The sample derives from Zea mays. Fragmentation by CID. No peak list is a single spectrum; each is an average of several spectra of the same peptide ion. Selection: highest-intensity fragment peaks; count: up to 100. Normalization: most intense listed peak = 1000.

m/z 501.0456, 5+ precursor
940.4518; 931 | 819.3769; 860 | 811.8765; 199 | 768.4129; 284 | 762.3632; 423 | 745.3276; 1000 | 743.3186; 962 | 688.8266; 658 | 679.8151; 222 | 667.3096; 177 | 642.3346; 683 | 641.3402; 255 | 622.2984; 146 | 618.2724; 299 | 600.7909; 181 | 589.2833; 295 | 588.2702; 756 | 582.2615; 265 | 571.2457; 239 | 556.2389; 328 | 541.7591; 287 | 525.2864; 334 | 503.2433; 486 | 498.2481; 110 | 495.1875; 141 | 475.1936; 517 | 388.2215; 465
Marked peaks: {"388.2215": "y4", "525.2864": "y5 +H", "768.4129": "y7 +KD", "940.4518": "y9 +GD", "688.8266": "y13++", "762.3632": "y14++ +F", "819.3769": "y15++ +N", "475.1936": "b4", "588.2702": "b5 +I", "743.3186": "b20+++", "622.2984": "y6-H2O", "679.8151": "y13-H2O++", "571.2457": "b5-NH3", "589.2833": "b5 13C"}
Putative peptide: M[+15.9949]VNNIYLNFDALHGDKDHGGVR, probability 90%
Modifications: oxidation on M1 | Formula: C108H165N33O34S | Matched intensity: 62% | Bond coverage: 10 of 21 | Order taken from the database: M1-N4, Y6-L7, D10-H13, G14-D15, K16-D17, V21-R22